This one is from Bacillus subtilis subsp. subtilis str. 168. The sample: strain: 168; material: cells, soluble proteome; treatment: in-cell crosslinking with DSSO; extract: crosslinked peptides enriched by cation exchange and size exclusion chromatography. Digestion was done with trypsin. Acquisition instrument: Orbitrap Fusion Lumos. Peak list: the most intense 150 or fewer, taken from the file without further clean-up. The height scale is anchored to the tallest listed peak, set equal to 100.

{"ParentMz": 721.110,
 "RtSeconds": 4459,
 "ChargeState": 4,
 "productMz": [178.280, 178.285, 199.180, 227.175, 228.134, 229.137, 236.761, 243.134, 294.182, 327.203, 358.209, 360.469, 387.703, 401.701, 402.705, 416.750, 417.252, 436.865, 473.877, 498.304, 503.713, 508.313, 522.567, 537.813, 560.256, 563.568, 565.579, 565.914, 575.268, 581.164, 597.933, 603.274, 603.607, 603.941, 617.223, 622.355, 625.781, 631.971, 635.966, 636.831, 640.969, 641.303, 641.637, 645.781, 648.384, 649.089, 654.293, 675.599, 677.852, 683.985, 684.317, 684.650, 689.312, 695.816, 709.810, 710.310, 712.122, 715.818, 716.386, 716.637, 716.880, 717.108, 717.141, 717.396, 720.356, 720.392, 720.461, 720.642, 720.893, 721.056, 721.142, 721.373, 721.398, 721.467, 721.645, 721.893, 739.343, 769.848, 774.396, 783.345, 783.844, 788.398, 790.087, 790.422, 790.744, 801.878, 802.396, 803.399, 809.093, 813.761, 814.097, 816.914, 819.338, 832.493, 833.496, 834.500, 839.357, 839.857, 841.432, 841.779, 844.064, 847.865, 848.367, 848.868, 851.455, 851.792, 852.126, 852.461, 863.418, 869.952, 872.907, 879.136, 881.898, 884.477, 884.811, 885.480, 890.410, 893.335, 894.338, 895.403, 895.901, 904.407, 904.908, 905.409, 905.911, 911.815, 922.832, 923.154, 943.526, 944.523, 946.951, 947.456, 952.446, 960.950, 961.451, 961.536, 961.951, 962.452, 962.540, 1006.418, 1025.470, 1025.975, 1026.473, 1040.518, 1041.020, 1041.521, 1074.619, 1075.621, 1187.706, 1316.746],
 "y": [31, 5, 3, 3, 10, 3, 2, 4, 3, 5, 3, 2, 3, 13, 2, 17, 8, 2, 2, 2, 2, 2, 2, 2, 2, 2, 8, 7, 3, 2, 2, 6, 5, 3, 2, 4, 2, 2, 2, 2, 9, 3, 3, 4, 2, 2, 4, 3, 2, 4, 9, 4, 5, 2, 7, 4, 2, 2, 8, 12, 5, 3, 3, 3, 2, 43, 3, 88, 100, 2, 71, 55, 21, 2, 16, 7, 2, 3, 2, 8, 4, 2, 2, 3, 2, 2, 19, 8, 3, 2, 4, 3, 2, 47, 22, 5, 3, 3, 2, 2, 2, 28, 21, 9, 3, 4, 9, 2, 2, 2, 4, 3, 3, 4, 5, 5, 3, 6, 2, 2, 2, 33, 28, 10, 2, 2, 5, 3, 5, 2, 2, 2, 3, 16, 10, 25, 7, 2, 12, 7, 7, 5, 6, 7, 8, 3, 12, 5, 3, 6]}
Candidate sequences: {"SHHNVGGLPEDM[Oxidation]QFELIEPLNTLFK": "confident, 99%"}
PTMs: oxidation on M12 | Molecular formula: C129H197N33O40S | Theoretical neutral mass: 2880.4116 Da | Intensity explained: 46% | Backbone bonds with an ion: 14 of 24 | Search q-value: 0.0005 | Protein match: GMP synthase [glutamine-hydrolyzing] (guaA, P29727) | Taxon: Bacillus subtilis | Precursor neutral mass: 2880.411 Da | Stretches of unproven order: S1-V5, P9-D11, P19-L20, T22-L23, F24-K25
Peak annotations:
LI-CO internal	199.180
LI internal	227.175
LN internal	228.134
LN internal 13C	229.137
EL internal	243.134
y2	294.182
VGGL internal	327.203
b8++	401.701
y7++	416.750
y7++ 13C	417.252
y4	508.313
b14+++	522.567
y9++	537.813
b15+++	565.579
b15+++ 13C	565.914
b5	575.268
b16+++	603.274
b16+++ 13C	603.607
b16+++ 13C2	603.941
PEDM[Oxidation]Q internal	617.223
y5	622.355
b17+++	640.969
b17+++ 13C	641.303
b17+++ 13C2	641.637
b12++	645.781
b18+++	683.985
b7	689.312
b13++	709.810
b13++ 13C	710.310
a8	774.396
b14++	783.345
b14++ 13C	783.844
b8	802.396
b8 13C	803.399
y7	832.493
y7 13C	833.496
y7 13C2	834.500
b15-NH3++	839.357
b15-NH3++ 13C	839.857
b15++	847.865
b15++ 13C	848.367
b15++ 13C2	848.868
b23+++	863.418
y14++	869.952
b16-H2O++	895.403
b16-H2O++ 13C	895.901
b16++	904.407
b16++ 13C	904.908
b16++ 13C2	905.409
b16++ 13C3	905.911
y8-H2O	943.526
y8-H2O 13C	944.523
b17++	960.950
b17++ 13C	961.451
y8	961.536
b17++ 13C2	961.951
b17++ 13C3	962.452
y8 13C	962.540
b18++	1025.470
b18++ 13C	1025.975
b18++ 13C2	1026.473
y17++	1040.518
y17++ 13C	1041.020
y17++ 13C2	1041.521
y9	1074.619
y9 13C	1075.621
y10	1187.706
y11	1316.746